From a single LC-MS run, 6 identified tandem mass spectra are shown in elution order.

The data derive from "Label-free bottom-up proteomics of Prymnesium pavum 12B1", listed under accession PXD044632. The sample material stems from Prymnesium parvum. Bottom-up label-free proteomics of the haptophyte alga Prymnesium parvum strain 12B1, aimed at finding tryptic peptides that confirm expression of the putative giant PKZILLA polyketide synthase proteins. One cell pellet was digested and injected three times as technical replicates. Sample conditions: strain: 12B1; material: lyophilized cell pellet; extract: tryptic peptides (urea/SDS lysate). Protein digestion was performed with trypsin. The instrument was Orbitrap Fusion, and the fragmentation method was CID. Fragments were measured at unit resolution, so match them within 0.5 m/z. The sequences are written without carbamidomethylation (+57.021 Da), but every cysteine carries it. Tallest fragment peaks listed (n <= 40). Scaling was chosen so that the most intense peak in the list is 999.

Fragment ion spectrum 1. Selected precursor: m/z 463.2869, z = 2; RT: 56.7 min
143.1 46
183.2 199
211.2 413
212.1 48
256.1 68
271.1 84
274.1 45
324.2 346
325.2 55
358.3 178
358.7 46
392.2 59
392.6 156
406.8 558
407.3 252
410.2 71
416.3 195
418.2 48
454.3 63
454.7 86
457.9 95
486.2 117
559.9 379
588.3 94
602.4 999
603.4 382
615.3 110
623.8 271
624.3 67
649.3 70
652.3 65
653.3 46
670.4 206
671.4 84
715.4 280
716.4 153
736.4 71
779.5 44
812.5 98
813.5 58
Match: LPIPTTGVK [confident, 99%]
Explained peaks:
183.2 → a2
211.2 → b2
324.2 → b3
358.3 → y7++
406.8 → y8++
454.3 → precursor-H2O++
602.4 → y6
603.4 → y6 isotope
652.3 → a7
715.4 → y7
716.4 → y7 isotope
779.5 → b8
812.5 → y8
813.5 → y8 isotope

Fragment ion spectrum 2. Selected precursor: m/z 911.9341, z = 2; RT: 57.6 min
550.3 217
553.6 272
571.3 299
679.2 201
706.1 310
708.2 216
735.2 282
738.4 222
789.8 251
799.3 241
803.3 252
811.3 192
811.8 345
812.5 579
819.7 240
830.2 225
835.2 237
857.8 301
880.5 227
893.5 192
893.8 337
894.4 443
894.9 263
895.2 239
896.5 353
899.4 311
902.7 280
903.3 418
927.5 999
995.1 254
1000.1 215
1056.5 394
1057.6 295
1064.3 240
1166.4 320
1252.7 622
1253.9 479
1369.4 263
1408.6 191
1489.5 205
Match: EAPSDAPVEPAGPISEEK [probable, 90%]
Explained peaks:
571.3 → b6
811.8 → y16++
896.5 → b9
903.3 → precursor-H2O++
927.5 → y9
1056.5 → y10
1057.6 → y10 isotope
1252.7 → y12
1253.9 → y12 isotope

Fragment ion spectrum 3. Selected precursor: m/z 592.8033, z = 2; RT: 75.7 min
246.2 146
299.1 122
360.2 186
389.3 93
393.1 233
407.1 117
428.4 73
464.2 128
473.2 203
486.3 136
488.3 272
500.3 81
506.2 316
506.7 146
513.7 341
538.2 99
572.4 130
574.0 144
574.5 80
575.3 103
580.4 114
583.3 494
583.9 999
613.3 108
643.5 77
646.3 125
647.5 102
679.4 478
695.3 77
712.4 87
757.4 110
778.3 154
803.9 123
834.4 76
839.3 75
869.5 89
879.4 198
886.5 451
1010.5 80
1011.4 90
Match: SAFTVNTAFAR [confident, 99%]
Explained peaks:
246.2 → y2
393.1 → y3
407.1 → b4
464.2 → y4
488.3 → b5-H2O
506.2 → b5
513.7 → y9++
583.9 → precursor-H2O++
679.4 → y6
778.3 → y7
879.4 → y8
1010.5 → b10

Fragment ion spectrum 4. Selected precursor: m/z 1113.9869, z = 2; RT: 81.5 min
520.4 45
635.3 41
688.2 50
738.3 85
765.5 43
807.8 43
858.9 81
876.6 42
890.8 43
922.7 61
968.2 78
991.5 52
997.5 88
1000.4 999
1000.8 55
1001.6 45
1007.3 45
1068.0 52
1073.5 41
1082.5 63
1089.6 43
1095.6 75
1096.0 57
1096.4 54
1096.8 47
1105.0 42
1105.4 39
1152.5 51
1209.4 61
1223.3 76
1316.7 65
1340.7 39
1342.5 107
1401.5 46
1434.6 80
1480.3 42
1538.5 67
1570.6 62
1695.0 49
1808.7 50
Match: INPGQM[Oxidation]SNEDQTNFDTLMR [probable, 90%]
Explained peaks:
520.4 → y4
635.3 → y5
997.5 → y8
1000.4 → y17++
1105.0 → precursor-H2O++
1570.6 → y13
1808.7 → b16

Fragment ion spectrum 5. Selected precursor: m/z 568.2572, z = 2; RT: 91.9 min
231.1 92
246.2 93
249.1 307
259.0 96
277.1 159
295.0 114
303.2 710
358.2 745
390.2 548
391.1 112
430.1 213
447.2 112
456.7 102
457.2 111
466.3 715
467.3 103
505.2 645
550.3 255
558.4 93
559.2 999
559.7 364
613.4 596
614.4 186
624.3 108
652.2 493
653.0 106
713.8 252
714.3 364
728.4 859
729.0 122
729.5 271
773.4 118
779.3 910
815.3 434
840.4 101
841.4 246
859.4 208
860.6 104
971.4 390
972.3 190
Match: EFMDFYGVK [confident, 99%]
Explained peaks:
246.2 → y2
249.1 → a2
259.0 → b2-H2O
277.1 → b2
303.2 → y3
390.2 → b3-H2O
391.1 → b3-H2O isotope
430.1 → y7++
466.3 → y4
467.3 → y4 isotope
505.2 → b4-H2O
559.2 → precursor-H2O++
613.4 → y5
614.4 → y5 isotope
728.4 → y6
815.3 → b6-H2O
841.4 → y7-H2O
859.4 → y7
860.6 → y7 isotope

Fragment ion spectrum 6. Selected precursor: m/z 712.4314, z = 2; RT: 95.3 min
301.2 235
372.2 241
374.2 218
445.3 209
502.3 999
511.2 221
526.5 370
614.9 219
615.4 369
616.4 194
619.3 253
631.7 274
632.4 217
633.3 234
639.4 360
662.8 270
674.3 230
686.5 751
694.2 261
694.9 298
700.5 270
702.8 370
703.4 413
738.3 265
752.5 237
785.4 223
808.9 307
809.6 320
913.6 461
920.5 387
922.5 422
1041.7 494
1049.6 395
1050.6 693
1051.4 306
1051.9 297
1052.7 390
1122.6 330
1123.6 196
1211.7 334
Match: VLGLQQVAIGALNK [confident, 99%]
Explained peaks:
374.2 → y3
445.3 → y4
502.3 → y5
615.4 → y6
616.4 → y6 isotope
639.4 → b6
662.8 → y13++
686.5 → y7
703.4 → precursor-H2O++
785.4 → y8
809.6 → b8
913.6 → y9
922.5 → b9
1041.7 → y10
1050.6 → b11
1211.7 → y12